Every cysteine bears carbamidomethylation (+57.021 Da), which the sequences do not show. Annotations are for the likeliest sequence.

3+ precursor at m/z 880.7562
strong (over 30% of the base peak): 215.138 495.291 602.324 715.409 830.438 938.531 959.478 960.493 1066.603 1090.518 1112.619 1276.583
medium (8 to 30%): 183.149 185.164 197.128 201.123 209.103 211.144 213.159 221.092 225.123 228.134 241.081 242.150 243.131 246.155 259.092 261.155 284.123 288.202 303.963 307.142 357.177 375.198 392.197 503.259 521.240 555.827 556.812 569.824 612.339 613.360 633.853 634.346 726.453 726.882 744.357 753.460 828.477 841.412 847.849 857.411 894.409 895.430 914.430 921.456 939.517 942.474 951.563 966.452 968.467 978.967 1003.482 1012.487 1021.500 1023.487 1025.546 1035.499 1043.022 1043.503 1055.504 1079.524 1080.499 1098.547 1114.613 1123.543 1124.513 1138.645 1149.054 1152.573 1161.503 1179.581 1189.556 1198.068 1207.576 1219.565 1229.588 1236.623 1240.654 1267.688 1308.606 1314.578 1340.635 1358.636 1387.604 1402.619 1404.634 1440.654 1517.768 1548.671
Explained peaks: 246.16 [y2 +AR], 375.20 [y3 +E], 503.26 [y4 +Q], 602.32 [y5 +V], 830.44 [y7 +DI], 959.48 [y8 +E], 1090.52 [y9 +M], 1219.57 [y10 +E], 1276.58 [y11 +G], 1404.63 [y12 +Q], 715.41 [b6], 828.48 [b7 +I], 1123.54 [b9 +S[Phospho]Q], 1236.62 [b10 +I], 1198.07 [b20++], 243.13 [y4-H2O++], 1387.60 [y12-NH3], 1025.55 [b9-H3PO4], 1138.65 [b10-H3PO4], 569.82 [b10-H3PO4++], 633.85 [b11-H3PO4++], 726.88 [b13-H3PO4++], 914.43 [b16-H3PO4++], 1124.51 [b19-H2O++], 1149.05 [b20-H3PO4++], 1189.56 [b20-NH3++], 357.18 [internal VQE]
Candidates: {"KKLETDIS[Phospho]QIQGEMEDIVQEAR": "80%"}

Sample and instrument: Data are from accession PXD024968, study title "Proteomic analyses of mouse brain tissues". Organism of origin: Mus musculus. The proteins had been digested by trypsin. Which instrument and fragmentation? Q Exactive HF and HCD.